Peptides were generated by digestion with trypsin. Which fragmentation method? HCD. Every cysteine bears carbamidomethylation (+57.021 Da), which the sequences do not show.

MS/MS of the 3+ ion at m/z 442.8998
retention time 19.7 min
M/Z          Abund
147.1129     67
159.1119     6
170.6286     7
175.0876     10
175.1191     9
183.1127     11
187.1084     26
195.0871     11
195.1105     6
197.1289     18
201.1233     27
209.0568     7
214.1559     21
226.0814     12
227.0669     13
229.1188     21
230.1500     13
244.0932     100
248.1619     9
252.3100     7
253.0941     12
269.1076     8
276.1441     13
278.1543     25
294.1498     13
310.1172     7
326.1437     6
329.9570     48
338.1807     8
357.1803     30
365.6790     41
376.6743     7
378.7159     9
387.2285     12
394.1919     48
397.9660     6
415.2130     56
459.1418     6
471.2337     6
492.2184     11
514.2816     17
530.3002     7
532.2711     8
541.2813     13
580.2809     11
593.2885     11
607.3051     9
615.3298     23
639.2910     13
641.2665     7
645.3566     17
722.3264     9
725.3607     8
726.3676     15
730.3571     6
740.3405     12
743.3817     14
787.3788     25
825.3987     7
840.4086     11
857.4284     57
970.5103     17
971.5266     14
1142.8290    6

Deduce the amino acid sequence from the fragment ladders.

The precursor sits at m/z 442.8998 with charge 3+, so the neutral mass is 1325.678 Da.

In the y series, reading runs from the C-terminus and begins at water plus a proton (19.018):
y1 147.1129: +128.0951 = K
y2 278.1543: +131.0414 = M
y3 415.2130: +137.0587 = H
y4 514.2816: +99.0686 = V
y5 615.3298: +101.0482 = T
y6 743.3817: +128.0519 = Q
y7 857.4284: +114.0467 = N
y8 970.5103: +113.0819 = L/I
Spacing between the final y ion and MH+: 356.17 = a gap, left open

Reading the b ions from the N-terminus, with a proton (1.007) as the start:
b2 229.1188: +228.1115 = a gap, perhaps D + L/I, or E + V, or M + P
b3 357.1803: +128.0615 = Q

Result: <228.1115>QLNQTVHMK, incomplete where a mass is shown. Any L could be I.

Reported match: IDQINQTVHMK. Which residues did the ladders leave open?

228.1115 = ID (calculated 228.111)
The whole peptide comes to 1325.676 Da, against 1325.678 measured.

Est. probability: 0.99
Assignments: y1 147.11 | a2 201.12 | b2 229.12 | y2 278.15 | internal-TVH 338.18 | b3 357.18 | y3 415.21 | y4 514.28 | y9-NH3++ 541.28 | y10++ 607.31 | y5 615.33 | y6-NH3 726.37 | y6 743.38 | y7-NH3 840.41 | y7 857.43 | y8 970.51